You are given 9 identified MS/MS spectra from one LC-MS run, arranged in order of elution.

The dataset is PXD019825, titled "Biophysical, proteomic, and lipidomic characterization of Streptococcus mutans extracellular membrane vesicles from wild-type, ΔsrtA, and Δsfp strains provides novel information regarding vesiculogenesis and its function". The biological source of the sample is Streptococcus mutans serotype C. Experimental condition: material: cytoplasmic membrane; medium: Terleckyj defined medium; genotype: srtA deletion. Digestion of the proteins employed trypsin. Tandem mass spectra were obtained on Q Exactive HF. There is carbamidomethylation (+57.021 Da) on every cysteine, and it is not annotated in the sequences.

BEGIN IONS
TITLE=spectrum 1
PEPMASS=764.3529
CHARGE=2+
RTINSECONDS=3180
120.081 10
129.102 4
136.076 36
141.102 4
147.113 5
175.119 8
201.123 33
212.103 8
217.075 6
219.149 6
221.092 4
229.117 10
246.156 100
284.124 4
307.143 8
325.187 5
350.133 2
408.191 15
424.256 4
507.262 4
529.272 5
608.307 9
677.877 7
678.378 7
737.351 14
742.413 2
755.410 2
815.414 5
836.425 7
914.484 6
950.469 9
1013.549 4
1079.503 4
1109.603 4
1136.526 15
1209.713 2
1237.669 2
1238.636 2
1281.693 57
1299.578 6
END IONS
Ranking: {"DIYGENVETVTCK": "99%"}
Modifications: only the fixed ones
Share of listed intensity explained: 41%
Protein: Gramicidin S synthetase (SMU_1341c, Q8DTJ6)
Order not shown by the fragments: D1-I2
Fragment assignments: y1-H2O (129.102), immonium Y (136.076), y1 (147.113), a2 (201.123), b2 (229.117), y2 (307.143), internal YGE (350.133), y3 (408.191), y4 (507.262), y5 (608.307), y6 (737.351), y7 (836.425), y8 (950.469), y9 (1079.503), y10 (1136.526), y11 (1299.578)

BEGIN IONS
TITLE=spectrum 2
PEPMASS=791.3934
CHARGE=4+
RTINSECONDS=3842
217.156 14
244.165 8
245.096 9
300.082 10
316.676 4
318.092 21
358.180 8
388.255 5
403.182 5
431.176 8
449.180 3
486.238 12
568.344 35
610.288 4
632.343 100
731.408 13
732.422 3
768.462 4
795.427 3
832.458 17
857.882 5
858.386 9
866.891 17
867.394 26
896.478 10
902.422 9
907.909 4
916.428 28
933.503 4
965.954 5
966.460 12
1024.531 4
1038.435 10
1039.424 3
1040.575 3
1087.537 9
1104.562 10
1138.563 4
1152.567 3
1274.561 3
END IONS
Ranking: {"DSDIKSYNDIAGHSTQVVQGNTTVPM(+15.99)LQK": "90%"}
Modifications: oxidation on M26
Share of listed intensity explained: 82%
Protein: Amino acid ABC transporter substrate-binding protein (IGS65_008915, A0AAX1K2E1)
Order not shown by the fragments: D1-D3, K5-D9, I10-Q16, G20-N21, P25-M26, L27-K29
Fragment assignments: internal PM(+15.99) (245.096), b3-H2O (300.082), y5++ (316.676), b3 (318.092), internal PM(+15.99)L (358.180), y3 (388.255), a4 (403.182), b4 (431.176), internal PM(+15.99)LQ (486.238), y5-CH4SO (568.344), y5 (632.343), y6 (731.408), y7-CH4SO (768.462), y7 (832.458), b16-H2O++ (857.882), b16-NH3++ (858.386), b16++ (866.891), b16++ isotope (867.394), b17-NH3++ (907.909), b17++ (916.428), y8 (933.503), b18++ (965.954), b9 (1038.435), y10-CH4SO (1040.575), y10-NH3 (1087.537), y10 (1104.562)

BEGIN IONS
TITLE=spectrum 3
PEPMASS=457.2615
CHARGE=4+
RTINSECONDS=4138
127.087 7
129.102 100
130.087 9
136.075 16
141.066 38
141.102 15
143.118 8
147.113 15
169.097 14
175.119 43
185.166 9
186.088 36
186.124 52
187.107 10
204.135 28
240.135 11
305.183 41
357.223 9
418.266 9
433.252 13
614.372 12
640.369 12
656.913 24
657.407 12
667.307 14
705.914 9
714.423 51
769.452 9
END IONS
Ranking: {"GGANVDALRAQLNKLTGK": "90%"}
Modifications: none
Share of listed intensity explained: 61%
Protein: Small ribosomal subunit protein uS3 (rpsC, P59186)
Order not shown by the fragments: G1-A3, N4-V5, A7-K14
Fragment assignments: y1-H2O (129.102), y1-NH3 (130.087), y1 (147.113), b3 (186.088), y2-H2O (186.124), y2-NH3 (187.107), y2 (204.135), y3 (305.183), y4 (418.266), y12++ (656.913), y13-NH3++ (705.914), y13++ (714.423)

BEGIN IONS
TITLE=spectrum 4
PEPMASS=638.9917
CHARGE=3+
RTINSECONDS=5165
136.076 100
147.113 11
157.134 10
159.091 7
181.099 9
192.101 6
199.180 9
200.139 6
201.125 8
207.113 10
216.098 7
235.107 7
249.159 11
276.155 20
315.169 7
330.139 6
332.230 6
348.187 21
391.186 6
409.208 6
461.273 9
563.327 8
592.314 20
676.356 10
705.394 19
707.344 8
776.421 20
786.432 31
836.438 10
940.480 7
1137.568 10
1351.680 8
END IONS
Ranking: {"YTQSNIPTAYALMLSNK": "90%"}
Modifications: none
Share of listed intensity explained: 57%
Protein: Glucosyltransferase-S (gtfD, P49331)
Order not shown by the fragments: Y1-I6, P7-Y10, S15-N16
Fragment assignments: immonium Y (136.076), y1 (147.113), internal LS (201.125), internal AY-CO (207.113), internal QS (216.098), internal AY (235.107), internal QSN (330.139), y3 (348.187), y4 (461.273), y5 (592.314), y6 (705.394), b6 (707.344), y7 (776.421)

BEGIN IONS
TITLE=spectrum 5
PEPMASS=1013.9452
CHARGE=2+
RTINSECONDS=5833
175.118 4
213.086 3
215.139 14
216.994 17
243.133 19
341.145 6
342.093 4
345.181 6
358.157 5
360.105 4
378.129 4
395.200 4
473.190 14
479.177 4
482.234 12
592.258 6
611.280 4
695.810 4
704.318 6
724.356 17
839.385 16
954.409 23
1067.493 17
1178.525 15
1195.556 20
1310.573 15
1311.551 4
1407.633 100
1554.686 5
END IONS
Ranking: {"LEDDFPDQLDDLESGYR": "99%"}
Modifications: none
Share of listed intensity explained: 88%
Protein: Septation ring formation regulator EzrA (ezrA, Q8DTQ3)
Order not shown by the fragments: L1-E2, G15-Y16
Fragment assignments: y1 (175.118), internal PD (213.086), a2 (215.139), b2 (243.133), internal PDQ (341.145), b3 (358.157), internal DDF (378.129), y3 (395.200), b4 (473.190), y4 (482.234), y5 (611.280), y12-NH3++ (695.810), y12++ (704.318), y6 (724.356), y7 (839.385), y8 (954.409), y9 (1067.493), y10-NH3 (1178.525), y10 (1195.556), y11 (1310.573), y12 (1407.633), y13 (1554.686)

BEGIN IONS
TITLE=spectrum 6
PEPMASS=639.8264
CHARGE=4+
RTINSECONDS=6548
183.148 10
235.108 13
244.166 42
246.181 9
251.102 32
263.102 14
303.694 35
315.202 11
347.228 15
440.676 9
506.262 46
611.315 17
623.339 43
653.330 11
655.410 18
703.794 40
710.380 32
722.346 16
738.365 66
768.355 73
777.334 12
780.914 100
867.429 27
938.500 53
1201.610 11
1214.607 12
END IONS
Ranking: {"DYKVFDVEPIRDEVLDFETVK": "90%"}
Modifications: none
Share of listed intensity explained: 65%
Protein: Formate acetyltransferase (pfl, Q59934)
Order not shown by the fragments: D1-V4, P9-L15, F17-E18, V20-K21
Fragment assignments: internal FD-CO (235.108), y2 (246.181), a2 (251.102), internal FD (263.102), y3 (347.228), b4 (506.262), internal PIRDE (611.315), y5 (623.339), b5 (653.330), internal PIRDEV (710.380), y6 (738.365), b6 (768.355), y13++ (780.914), b7 (867.429)

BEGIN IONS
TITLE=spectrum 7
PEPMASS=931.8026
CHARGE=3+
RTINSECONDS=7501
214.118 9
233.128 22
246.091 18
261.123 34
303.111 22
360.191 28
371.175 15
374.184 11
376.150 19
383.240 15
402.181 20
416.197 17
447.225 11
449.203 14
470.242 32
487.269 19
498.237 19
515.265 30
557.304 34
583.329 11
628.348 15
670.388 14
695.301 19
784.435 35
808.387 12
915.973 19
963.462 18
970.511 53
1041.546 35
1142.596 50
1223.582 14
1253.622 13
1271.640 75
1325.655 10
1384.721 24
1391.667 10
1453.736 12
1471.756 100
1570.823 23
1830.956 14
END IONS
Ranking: {"LGMNVLGYDPYVSIETAWNISSHVK": "99%"}
Modifications: none
Share of listed intensity explained: 87%
Protein: D-3-phosphoglycerate dehydrogenase (IGS65_000500, A0AAX1K2S6)
Order not shown by the fragments: L1-N4, G7-D9, P10-Y11, H23-K25
Fragment assignments: internal NV (214.118), internal PY-CO (233.128), internal MN (246.091), internal PY (261.123), internal GMN (303.111), internal PYV (360.191), internal YDP (376.150), y3 (383.240), internal GMNV (402.181), b4 (416.197), internal PYVS (447.225), internal LGYD (449.203), a5 (487.269), b5-NH3 (498.237), b5 (515.265), y5 (557.304), b6 (628.348), y6 (670.388), y7 (784.435), y16++ (915.973), b9 (963.462), y8 (970.511), y9 (1041.546), y10 (1142.596), b11 (1223.582), y11-H2O (1253.622), y11 (1271.640), y12 (1384.721), b13-H2O (1391.667), y13-H2O (1453.736), y13 (1471.756), y14 (1570.823)

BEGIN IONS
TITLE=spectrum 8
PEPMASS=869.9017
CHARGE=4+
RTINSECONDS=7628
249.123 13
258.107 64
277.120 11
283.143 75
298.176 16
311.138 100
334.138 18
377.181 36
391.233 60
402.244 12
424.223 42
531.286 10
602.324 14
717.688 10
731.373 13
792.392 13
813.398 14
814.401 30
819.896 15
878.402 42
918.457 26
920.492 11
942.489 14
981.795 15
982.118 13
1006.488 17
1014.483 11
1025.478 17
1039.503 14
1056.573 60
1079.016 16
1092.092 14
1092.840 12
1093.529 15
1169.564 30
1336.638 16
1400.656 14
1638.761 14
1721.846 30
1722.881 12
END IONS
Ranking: {"AEGFEATDEEIEKEISDLATEYKM(+15.99)EAEQVR": "90%"}
Modifications: oxidation on M24
Share of listed intensity explained: 32%
Protein: Trigger factor (tig, Q8CWZ6)
Order not shown by the fragments: A1-E2, F4-E5, A6-K13, E14-D17, L18-E21, Q28-R30
Fragment assignments: b3 (258.107), internal EGF (334.138), y3 (402.244), y4 (531.286), y5 (602.324), y6 (731.373), y13++ (792.392), y7-CH4SO (814.401), y7 (878.402), y25+++ (981.795), y8 (1006.488), y17++ (1014.483), y28+++ (1092.840), y9 (1169.564), y28++ (1638.761)

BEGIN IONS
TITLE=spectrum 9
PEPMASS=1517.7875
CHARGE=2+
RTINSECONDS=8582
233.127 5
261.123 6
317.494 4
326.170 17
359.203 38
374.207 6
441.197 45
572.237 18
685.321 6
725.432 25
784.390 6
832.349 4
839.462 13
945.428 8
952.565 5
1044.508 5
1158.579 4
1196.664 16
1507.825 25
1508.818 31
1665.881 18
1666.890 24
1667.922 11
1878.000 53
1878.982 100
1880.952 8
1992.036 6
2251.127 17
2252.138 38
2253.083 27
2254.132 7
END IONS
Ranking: {"IVPVEDMPYLPDGTPVDIMLNPLGVPSR": "90%"}
Modifications: none
Share of listed intensity explained: 58%
Protein: DNA-directed RNA polymerase subunit beta (rpoB, Q8DS46)
Order not shown by the fragments: I1-M7, P8-Y9, P11-D12, G13-T14, P15-D17, I18-M19, P22-V25, P26-R28
Fragment assignments: internal PVE (326.170), y3 (359.203), internal PYL (374.207), internal PVED (441.197), internal PVEDM (572.237), y7 (725.432), b7 (784.390), y8 (839.462), y9 (952.565), b9 (1044.508), y11 (1196.664), y14 (1507.825), y14 isotope (1508.818), y16 (1665.881), y16 isotope (1666.890), y18 (1878.000)